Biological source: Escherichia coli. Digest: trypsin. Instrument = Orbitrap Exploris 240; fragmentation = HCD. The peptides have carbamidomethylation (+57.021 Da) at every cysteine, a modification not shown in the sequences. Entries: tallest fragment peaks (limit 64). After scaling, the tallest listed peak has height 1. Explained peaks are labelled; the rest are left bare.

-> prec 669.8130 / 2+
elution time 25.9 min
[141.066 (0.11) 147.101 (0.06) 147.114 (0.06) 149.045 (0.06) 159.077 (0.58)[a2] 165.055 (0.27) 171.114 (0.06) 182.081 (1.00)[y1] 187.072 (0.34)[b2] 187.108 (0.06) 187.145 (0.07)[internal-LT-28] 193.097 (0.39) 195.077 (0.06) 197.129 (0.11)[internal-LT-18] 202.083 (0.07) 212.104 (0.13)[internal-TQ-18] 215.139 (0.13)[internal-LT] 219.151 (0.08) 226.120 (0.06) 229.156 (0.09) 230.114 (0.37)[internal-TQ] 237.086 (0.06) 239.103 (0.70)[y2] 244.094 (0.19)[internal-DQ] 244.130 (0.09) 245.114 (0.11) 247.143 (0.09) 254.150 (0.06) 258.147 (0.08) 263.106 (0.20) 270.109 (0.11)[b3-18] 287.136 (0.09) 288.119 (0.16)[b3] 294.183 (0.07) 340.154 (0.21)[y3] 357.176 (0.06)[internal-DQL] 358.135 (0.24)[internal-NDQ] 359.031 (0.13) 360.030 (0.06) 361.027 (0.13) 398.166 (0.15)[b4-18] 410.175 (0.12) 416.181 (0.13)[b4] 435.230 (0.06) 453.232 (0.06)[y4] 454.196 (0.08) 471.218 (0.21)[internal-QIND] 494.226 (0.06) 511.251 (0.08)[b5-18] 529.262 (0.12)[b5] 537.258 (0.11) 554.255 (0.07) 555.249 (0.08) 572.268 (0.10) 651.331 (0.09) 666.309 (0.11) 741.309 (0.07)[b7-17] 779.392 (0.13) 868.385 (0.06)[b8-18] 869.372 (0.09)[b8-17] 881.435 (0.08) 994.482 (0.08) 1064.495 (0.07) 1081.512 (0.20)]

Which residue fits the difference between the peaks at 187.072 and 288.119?
Peak-to-peak difference 101.047; matches threonine (T), residue mass 101.048.

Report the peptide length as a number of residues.
Number of residues: 12.

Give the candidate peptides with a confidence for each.
GETQINDQLTGY
Est. probability: 0.99

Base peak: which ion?
Assignment for m/z 182.081: y1, i.e. the last residue (Y), charge 1+.

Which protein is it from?
Outer membrane porin PhoE (phoE, P02932), residues 63 to 74; number of other genes with the same peptide: 1.

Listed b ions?
b2, b3, b4 and b5.